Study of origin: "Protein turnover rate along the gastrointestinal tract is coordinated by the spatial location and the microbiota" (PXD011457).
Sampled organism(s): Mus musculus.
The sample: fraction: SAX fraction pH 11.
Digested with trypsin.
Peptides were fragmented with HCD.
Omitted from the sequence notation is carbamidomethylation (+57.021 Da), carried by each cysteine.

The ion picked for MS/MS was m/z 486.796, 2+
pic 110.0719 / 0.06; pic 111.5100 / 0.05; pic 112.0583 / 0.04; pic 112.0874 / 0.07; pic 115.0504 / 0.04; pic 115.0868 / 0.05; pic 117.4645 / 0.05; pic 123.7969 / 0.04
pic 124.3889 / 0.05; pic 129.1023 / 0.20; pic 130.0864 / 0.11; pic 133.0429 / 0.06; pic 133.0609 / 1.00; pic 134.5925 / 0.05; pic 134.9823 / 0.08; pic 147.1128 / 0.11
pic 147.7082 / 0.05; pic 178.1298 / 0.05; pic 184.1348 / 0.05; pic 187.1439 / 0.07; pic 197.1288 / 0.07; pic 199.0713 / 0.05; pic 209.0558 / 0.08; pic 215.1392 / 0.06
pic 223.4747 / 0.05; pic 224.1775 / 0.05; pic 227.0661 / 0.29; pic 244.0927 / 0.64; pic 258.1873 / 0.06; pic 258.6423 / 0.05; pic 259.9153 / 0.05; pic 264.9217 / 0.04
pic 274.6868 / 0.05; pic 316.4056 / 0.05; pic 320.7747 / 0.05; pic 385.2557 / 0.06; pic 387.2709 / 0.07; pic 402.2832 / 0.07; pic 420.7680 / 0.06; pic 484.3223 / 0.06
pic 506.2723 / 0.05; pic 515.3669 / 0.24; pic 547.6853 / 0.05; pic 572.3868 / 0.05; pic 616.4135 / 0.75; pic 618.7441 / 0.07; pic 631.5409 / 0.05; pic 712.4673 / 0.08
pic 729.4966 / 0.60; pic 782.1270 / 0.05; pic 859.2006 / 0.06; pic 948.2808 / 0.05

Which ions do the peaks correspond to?
147.1128 [y1 +K] | 402.2832 [y3 +RV] | 515.3669 [y4 +L] | 258.1873 [y4++] | 616.4135 [y5 +T] | 729.4966 [y6 +L] | 244.0927 [b2 +DQ] | 129.1023 [y1-H2O] | 130.0864 [y1-NH3] | 385.2557 [y3-NH3] | 712.4673 [y6-NH3] | 420.7680 [y7-NH3++] | 227.0661 [b2-NH3] | 187.1439 [internal LT-CO] | 197.1288 [internal LT-H2O] | 215.1392 [internal LT] | 484.3223 [internal LTLR] | 112.0874 [imm. R-NH3]

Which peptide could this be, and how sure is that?
* DQLTLRVK (near certain, 99%)

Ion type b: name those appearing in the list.
b2.

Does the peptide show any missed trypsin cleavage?
Number missed: 1, directly after R6.

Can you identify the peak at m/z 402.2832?
m/z: 402.2832 | Ion: y3 | Description: the last 3 residues (RVK), charge 1+